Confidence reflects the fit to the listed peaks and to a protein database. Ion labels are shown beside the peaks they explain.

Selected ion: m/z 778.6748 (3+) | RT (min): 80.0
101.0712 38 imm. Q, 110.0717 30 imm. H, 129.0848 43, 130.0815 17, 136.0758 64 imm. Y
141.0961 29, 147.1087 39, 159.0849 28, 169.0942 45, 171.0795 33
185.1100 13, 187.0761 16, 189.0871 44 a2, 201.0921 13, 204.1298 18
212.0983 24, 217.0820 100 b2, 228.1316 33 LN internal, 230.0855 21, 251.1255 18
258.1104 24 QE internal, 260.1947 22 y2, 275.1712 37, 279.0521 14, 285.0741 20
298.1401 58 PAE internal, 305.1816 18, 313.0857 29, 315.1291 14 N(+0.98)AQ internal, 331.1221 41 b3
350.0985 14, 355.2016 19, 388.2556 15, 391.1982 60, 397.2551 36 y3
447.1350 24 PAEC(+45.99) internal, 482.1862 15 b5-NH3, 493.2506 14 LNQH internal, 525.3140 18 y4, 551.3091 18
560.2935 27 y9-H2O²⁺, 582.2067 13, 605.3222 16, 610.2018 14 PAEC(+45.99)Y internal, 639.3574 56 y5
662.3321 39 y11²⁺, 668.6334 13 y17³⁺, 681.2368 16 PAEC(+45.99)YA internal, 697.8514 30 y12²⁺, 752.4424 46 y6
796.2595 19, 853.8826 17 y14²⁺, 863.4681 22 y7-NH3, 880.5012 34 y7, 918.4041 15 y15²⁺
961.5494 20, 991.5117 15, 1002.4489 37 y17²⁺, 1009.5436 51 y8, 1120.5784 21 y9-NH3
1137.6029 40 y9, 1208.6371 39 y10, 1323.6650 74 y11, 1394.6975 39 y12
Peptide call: TDNPAEC(+45.99)YAN(+0.98)AQEQLNQHIK [0.99]
Chemical formula: C96H148N28O36S2; Calculated mass: 2333.0052 Da; Precursor mass error: -1.1 ppm; Matched intensity: 64%; Bonds covered: 15 of 19; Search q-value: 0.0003; From protein: Albumin (ALB, P19121); Residues: 391-410; Neutral mass: 2333.003 Da

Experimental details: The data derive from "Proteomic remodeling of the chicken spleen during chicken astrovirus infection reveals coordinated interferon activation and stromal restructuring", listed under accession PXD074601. Species sampled: Gallus gallus. Experimental condition: strain: specific-pathogen-free White Leghorn; material: spleen; time: 4 days post-infection. Digest: trypsin. Data acquired on Q Exactive.